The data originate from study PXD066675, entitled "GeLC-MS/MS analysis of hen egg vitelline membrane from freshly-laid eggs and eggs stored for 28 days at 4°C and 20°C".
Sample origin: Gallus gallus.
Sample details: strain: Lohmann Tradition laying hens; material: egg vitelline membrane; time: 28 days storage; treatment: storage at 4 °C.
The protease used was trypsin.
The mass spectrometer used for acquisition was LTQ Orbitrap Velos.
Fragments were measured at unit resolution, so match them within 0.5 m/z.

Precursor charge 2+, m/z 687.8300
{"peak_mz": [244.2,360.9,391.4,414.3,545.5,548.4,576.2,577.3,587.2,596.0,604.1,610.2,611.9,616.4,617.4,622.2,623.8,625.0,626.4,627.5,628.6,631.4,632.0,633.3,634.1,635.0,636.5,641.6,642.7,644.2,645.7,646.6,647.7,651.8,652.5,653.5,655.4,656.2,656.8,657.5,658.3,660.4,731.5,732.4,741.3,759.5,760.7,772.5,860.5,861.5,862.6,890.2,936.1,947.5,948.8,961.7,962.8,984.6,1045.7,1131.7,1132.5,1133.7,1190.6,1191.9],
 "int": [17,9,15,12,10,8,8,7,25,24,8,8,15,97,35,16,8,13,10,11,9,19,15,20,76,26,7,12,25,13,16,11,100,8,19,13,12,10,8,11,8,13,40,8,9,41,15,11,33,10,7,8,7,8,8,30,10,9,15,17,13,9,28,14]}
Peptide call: LAGGDTEDPQFPK
Probability: 99%
Also possible: nothing close
Error: -0.6 ppm
Explained intensity: 42%
Order taken from the database: G3-D5, P9-Q10, P12-K13
Fragment assignments:
| m/z | ion |
|---|---|
| 244.2 | y2 |
| 391.4 | y3 |
| 616.4 | y5 |
| 731.5 | y6 |
| 860.5 | y7 |
| 961.7 | y8 |
| 1190.6 | y11 |
| 596.0 | y11++ |
| 631.4 | y12++ |
| 414.3 | b5 |
| 644.2 | b7 |
| 759.5 | b8 |
| 984.6 | b10 |
| 1131.7 | b11 |
| 626.4 | b7-H2O |
| 741.3 | b8-H2O |
| 617.4 | y5 isotope |
| 732.4 | y6 isotope |
| 861.5 | y7 isotope |
| 962.8 | y8 isotope |
| 1132.5 | b11 isotope |